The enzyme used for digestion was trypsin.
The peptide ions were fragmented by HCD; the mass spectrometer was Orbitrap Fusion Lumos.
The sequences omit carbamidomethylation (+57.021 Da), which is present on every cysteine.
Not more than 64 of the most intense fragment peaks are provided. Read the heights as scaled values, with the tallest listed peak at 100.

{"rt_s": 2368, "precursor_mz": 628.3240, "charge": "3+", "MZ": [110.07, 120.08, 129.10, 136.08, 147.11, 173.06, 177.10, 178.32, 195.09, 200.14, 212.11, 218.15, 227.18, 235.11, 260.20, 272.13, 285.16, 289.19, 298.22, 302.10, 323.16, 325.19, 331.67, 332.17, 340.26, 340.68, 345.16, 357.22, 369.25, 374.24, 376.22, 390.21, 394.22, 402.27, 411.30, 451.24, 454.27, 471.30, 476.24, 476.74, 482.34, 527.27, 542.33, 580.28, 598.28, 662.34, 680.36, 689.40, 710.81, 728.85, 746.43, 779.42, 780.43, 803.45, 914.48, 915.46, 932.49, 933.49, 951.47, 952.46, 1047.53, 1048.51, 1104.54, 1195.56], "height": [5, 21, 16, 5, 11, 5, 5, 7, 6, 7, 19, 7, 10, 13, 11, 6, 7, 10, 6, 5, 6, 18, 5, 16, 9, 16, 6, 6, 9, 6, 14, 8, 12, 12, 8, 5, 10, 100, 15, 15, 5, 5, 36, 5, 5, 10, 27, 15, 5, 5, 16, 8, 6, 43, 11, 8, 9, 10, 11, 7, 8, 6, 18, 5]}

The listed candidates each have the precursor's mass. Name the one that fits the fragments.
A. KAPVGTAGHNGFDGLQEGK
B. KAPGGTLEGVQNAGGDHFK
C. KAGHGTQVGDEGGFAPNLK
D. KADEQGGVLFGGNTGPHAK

The answer is C.

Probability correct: 99%
Annotation:
- y4, 471.30
- y8, 803.45
- y5, 542.33
- b7, 680.36
- Imm-F, 120.08
- internal PN, 212.11
- internal PNL, 325.19
- y11, 1104.54
- y1-H2O, 129.10
- b7-NH3++, 332.17
- y7, 746.43
- b7++, 340.68
- b10++ iso1, 476.74
- y6, 689.40
- b10++, 476.24
- b4-H2O, 376.22
- b4, 394.22
- y9-H2O, 914.48
- y2, 260.20
- y1, 147.11
- b10, 951.47
- y4-NH3, 454.27
- b7-H2O, 662.34
- y9, 932.49
- y9-NH3, 915.46
- b8, 779.42
- b8++, 390.21
- y10, 1047.53
- b2, 200.14
- y3, 374.24
- internal GH, 195.09
- internal VGD, 272.13
- y3-NH3, 357.22
- internal GD, 173.06
- Imm-H, 110.07
- b7-H2O++, 331.67
- b5, 451.24